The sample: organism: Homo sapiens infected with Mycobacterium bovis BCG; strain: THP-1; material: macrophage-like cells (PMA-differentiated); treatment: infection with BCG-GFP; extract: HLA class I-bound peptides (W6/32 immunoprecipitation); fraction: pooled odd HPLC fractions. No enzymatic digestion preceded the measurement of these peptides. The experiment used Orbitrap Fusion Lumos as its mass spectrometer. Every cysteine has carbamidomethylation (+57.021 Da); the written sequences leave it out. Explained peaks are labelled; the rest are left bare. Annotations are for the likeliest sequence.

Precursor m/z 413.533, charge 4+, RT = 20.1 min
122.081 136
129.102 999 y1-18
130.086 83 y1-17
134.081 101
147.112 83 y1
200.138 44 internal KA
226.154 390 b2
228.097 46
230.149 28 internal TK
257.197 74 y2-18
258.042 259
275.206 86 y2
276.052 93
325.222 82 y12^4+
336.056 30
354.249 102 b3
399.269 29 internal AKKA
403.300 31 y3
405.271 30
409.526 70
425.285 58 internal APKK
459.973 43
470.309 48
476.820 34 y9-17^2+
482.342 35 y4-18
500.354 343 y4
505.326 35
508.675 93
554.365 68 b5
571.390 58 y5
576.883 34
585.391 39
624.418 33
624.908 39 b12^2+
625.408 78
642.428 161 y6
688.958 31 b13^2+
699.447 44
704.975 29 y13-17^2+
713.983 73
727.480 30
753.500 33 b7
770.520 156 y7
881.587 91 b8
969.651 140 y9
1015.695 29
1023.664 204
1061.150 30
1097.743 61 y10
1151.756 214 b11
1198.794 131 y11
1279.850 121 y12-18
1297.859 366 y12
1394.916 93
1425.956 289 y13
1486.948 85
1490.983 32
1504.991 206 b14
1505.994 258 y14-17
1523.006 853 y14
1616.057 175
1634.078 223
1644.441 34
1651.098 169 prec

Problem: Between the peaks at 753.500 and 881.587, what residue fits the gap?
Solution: The step is 128.087; lysine (K) has residue mass 128.095 and matches it.

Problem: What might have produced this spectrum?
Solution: KPKVTKAKKAAPKKK, probability 0.99